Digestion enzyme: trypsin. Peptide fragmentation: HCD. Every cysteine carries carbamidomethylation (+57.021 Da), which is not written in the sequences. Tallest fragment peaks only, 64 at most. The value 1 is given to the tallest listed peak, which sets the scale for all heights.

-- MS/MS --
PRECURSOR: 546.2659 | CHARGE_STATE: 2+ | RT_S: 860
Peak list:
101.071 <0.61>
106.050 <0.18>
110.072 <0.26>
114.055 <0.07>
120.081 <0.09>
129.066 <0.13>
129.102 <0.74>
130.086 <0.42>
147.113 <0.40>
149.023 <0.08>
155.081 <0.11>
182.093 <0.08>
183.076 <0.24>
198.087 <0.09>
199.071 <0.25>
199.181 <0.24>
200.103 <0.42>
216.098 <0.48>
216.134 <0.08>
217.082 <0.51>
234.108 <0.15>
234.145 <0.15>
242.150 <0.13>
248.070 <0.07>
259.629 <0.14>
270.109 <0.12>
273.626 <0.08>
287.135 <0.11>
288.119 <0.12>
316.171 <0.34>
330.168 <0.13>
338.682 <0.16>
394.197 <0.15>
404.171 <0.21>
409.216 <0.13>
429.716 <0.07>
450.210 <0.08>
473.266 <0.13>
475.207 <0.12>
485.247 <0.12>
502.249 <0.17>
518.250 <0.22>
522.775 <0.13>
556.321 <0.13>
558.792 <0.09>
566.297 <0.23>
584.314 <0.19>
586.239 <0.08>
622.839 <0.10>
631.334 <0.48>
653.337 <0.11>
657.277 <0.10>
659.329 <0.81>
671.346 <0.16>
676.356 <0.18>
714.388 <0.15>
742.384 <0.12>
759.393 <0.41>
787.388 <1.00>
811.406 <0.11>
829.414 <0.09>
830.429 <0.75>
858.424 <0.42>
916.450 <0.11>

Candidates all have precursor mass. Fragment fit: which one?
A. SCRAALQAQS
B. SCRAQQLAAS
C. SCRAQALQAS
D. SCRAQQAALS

Answer: A
Match counts for b and y ions: 12 for A, 4 for B, 6 for C and 4 for D.

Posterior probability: 99%
Peak labels:
ion	m/z
b7	787.388
b6	659.329
a8	830.429
imm Q	101.071
y2-NH3	217.082
a6	631.334
y2-H2O	216.098
b8	858.424
a7	759.393
b3	404.171
y1	106.050
b7 2+	394.197
y2	234.108
b6 2+	330.168
b4	475.207
y3-NH3	288.119
y3-H2O	287.135
b5 2+	273.626
b8 2+	429.716
b2	248.070